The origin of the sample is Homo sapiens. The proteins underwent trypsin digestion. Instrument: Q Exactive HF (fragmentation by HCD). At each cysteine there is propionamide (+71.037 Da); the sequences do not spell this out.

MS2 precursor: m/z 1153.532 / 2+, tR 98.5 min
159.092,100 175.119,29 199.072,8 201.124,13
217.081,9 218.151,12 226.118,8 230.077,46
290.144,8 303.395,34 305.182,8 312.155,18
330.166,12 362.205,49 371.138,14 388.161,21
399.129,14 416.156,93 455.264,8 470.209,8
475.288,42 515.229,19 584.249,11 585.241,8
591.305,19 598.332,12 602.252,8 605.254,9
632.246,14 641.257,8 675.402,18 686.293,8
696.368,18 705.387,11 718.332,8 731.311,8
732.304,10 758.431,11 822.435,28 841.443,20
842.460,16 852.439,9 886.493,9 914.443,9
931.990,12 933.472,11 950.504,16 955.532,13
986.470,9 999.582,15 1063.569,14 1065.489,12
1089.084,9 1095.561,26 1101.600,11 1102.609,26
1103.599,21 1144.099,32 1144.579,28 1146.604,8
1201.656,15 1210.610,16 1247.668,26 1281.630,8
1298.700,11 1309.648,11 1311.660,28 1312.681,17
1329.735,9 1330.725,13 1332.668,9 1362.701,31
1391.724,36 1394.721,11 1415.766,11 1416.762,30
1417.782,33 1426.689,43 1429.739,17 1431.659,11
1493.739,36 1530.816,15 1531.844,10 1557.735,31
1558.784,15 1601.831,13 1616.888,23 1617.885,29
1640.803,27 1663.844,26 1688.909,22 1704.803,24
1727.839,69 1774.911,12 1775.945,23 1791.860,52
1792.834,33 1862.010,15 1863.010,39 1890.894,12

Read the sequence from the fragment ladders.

A neutral mass of 2305.049 Da follows from the precursor at m/z 1153.532 with charge 2+.

From the C-terminus, the y series, with water plus one proton (19.018) as its origin:
y2 218.151: +199.133 = a gap that could be A + K
y3 305.182: +87.031 = S
y4 362.205: +57.023 = G
y5 475.288: +113.083 = L/I
y7 675.402: +200.114 = a gap that could be L/I + S, or T + V
y8 822.435: +147.033 = M(+15.99)
y9 950.504: +128.069 = Q
y10 1063.569: +113.065 = L/I
y11 1210.610: +147.041 = M(+15.99)
y12 1311.660: +101.050 = T
y13 1426.689: +115.029 = D
y14 1557.735: +131.046 = M
y15 1704.803: +147.068 = F
y ion 1890.894: +186.091 = a gap that could be W, or S + V
Spacing between the final y ion and MH+: 415.16 = a gap, left open

Start at 1.007 (a proton) and follow the b series from the N-terminus:
b2 230.077: +229.070 = a gap that could be D + N
b3 416.156: +186.079 = W
b4 515.229: +99.073 = V
b5 602.252: +87.023 = S

That gives <gap 229.070>WVSFMDTM[Oxidation]LQM[Oxidation]<gap 200.114>LGS<gap 199.133>; these steps do not settle the rest. Leu and Ile weigh the same, so both are written L.

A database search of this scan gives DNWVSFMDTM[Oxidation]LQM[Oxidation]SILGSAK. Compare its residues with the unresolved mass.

Gap 229.070 -> DN (229.070)
Gap 200.114 -> SI (200.116)
Gap 199.133 -> AK (199.132)
Its calculated mass is 2305.043 Da, and the precursor gives 2305.049.

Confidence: 99%
Annotated peaks: 159.092 -> imm W; 416.156 -> b3+; 1727.839 -> y16-CH4SO+; 1791.860 -> y16+; 362.205 -> y4+; 230.077 -> b2+; 1426.689 -> y13+; 475.288 -> y5+; 1493.739 -> y14-CH4SO+; 1362.701 -> y13-CH4SO+; 1557.735 -> y14+; 1311.660 -> y12+; 822.435 -> y8+; 1640.803 -> y15-CH4SO+; 1247.668 -> y12-CH4SO+; 1704.803 -> y15+; 388.161 -> a3+; 515.229 -> b4+; 675.402 -> y7+; 1210.610 -> y11+; 950.504 -> y9+; 999.582 -> y10-CH4SO+; 1063.569 -> y10+; 399.129 -> b3-NH3+; 201.124 -> y2-NH3+; 1890.894 -> y17+; 218.151 -> y2+; 933.472 -> y9-NH3+; 584.249 -> b5-H2O+; 732.304 -> b6-NH3+; 886.493 -> y9-CH4SO+; 305.182 -> y3+; 602.252 -> b5+; 731.311 -> b6-H2O+; 585.241 -> b5-NH3+